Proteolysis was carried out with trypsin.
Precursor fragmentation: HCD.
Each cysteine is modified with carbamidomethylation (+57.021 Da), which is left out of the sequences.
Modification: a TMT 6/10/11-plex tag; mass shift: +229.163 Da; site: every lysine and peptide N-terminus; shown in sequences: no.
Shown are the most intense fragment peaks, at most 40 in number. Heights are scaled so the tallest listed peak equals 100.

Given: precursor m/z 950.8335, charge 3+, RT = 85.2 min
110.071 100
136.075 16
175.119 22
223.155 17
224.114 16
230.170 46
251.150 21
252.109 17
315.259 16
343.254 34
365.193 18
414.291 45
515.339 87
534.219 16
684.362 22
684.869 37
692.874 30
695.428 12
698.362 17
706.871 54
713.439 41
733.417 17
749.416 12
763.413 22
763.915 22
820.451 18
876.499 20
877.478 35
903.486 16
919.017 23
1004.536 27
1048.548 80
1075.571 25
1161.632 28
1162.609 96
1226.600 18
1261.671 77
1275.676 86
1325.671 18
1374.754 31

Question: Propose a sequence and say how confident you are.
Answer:
* LATPTYGDLNHLVSATM[Oxidation]SGVTTSLR, probability 0.99

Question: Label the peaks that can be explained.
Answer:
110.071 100 immonium H
136.075 16 immonium Y
175.119 22 y1
223.155 17 internal-HL-28
224.114 16 internal-NH-28
230.170 46 tag ion
251.150 21 internal-HL
252.109 17 internal-NH
315.259 16 a1
343.254 34 b1
365.193 18 internal-LNH
414.291 45 b2
515.339 87 b3
534.219 16 internal-PTYGD
684.362 22 unknown
684.869 37 unknown
692.874 30 unknown
695.428 12 b5-18
698.362 17 b11-17^2+
706.871 54 b11^2+
713.439 41 b5
733.417 17 y7
749.416 12 unknown
763.413 22 b12^2+
763.915 22 b12^2+ isotope
820.451 18 y8
876.499 20 b6
877.478 35 unknown
903.486 16 y9-64
919.017 23 unknown
1004.536 27 y10-64
1048.548 80 b8
1075.571 25 y11-64
1161.632 28 b9
1162.609 96 y12-64
1226.600 18 y12
1261.671 77 y13-64
1275.676 86 b10
1325.671 18 y13
1374.754 31 y14-64

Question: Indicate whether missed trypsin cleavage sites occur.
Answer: No missed sites.